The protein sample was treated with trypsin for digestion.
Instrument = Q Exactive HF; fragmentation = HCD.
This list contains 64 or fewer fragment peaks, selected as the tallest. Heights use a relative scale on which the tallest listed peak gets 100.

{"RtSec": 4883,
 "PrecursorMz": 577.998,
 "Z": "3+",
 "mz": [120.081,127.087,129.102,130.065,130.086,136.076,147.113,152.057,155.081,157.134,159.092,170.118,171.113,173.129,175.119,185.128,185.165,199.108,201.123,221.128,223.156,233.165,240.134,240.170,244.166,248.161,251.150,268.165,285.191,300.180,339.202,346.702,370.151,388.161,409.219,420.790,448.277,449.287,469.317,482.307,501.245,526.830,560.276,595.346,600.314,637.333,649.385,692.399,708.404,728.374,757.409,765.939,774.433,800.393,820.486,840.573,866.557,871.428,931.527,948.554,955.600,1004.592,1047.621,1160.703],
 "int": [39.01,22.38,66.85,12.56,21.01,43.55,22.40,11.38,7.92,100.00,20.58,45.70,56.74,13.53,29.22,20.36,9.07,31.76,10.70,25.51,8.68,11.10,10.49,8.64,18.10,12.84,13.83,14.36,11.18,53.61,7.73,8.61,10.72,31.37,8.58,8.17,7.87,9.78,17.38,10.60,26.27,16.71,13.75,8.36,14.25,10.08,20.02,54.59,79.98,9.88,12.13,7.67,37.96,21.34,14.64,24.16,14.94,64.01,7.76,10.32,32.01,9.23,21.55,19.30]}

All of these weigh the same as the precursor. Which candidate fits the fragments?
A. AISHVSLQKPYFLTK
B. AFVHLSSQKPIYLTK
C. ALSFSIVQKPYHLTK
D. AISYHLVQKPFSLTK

D, that is, AISYHLVQKPFSLTK.

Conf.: 99%
Peak identities:
120.081	immonium F
129.102	y1-H2O
130.086	y1-NH3
136.076	immonium Y
147.113	y1
157.134	a2
185.128	b2
244.166	a3
248.161	y2
346.702	y6^2
370.151	internal SYH-H2O
388.161	internal SYH
448.277	y4
469.317	internal LVQK
501.245	internal ISYH
595.346	y5
649.385	y11^2
692.399	y6
774.433	y13^2
820.486	y7
931.527	y8-NH3
948.554	y8
1047.621	y9
1160.703	y10